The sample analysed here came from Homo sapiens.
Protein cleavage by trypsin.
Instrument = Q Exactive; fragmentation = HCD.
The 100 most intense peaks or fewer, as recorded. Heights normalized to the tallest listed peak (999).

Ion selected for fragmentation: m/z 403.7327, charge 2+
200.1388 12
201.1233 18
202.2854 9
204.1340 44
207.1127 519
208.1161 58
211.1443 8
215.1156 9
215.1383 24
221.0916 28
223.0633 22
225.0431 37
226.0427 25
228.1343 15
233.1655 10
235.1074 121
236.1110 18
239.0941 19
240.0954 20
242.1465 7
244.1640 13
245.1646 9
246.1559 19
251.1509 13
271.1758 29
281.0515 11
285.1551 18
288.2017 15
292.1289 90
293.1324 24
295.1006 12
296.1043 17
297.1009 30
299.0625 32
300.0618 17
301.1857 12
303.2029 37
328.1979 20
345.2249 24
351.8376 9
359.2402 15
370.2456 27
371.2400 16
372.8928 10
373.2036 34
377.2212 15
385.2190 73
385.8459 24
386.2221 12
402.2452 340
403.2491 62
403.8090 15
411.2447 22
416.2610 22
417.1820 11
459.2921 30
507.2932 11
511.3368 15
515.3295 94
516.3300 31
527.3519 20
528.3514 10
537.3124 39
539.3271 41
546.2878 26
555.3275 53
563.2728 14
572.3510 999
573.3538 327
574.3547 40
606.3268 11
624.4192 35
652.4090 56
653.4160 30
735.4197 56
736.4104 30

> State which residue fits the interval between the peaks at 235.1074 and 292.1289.
A difference of 57.0215 is observed; it matches glycine (G), residue mass 57.0215.

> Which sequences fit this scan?
AYGIGGLR
P(correct): 99%
Close rivals: -

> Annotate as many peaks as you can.
- y(6), 572.35
- a(2), 207.11
- y(6) 13C, 573.35
- b(2), 235.11
- y(5), 515.33
- b(3), 292.13
- y(4)-NH3, 385.22
- a(2) 13C, 208.12
- y(7), 735.42
- y(6)-NH3, 555.33
- y(6) 13C2, 574.35
- y(5) 13C, 516.33
- y(2)-NH3, 271.18
- internal YG, 221.09
- b(3) 13C, 293.13
- y(3), 345.22
- y(3)-NH3, 328.20
- b(2) 13C, 236.11
- internal GIGG, 285.16
- y(2), 288.20
- internal GIG, 228.13
- y(4)-NH3 13C, 386.22

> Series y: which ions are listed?
y2, y3, y5, y6 and y7.

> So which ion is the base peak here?
The peak at m/z 572.3510 is assigned to y(6), which represents the last 6 residues (GIGGLR), charge 1+.